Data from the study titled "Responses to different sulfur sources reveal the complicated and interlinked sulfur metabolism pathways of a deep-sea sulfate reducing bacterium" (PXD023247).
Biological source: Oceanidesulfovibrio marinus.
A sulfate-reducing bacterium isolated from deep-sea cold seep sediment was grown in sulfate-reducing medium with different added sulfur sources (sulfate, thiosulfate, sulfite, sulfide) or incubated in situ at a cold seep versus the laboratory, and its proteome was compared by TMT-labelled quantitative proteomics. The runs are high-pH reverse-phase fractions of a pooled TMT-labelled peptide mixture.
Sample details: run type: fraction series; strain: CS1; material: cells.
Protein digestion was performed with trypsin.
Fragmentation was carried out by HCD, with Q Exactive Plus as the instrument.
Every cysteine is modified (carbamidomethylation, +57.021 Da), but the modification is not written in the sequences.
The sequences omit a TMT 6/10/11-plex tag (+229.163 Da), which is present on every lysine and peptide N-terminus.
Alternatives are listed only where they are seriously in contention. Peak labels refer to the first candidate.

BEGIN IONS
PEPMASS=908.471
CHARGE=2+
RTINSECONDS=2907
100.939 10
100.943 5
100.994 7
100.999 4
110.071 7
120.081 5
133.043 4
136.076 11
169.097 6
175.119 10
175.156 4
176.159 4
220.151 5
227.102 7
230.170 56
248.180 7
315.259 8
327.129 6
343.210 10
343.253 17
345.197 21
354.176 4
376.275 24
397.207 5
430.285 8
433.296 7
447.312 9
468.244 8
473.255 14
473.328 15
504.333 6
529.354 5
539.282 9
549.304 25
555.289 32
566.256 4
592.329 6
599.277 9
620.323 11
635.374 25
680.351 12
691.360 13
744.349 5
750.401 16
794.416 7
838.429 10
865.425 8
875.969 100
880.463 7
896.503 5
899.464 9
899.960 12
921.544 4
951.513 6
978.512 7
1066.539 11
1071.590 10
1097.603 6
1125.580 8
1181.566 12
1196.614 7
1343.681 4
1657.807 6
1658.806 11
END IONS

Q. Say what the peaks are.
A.
376.275 → y1 +K
504.333 → y2 +Q
635.374 → y3 +M
750.401 → y4 +D
865.425 → y5 +D
978.512 → y6 +L
1125.580 → y7 +F
1196.614 → y8 +A
1343.681 → y9 +F
345.197 → b1 +D
473.255 → b2 +Q
620.323 → b3 +F
691.360 → b4 +A
838.429 → b5 +F
951.513 → b6 +L
1066.539 → b7 +D
1181.566 → b8 +D
592.329 → a3
899.464 → precursor-H2O 2+
899.960 → precursor-NH3 2+
120.081 → imm F
230.170 → whole tag

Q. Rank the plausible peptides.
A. DQFAFLDDMQK (0.99)

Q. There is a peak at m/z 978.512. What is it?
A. m/z 978.512 corresponds to y6, i.e. the last 6 residues (LDDMQK), charge 1+.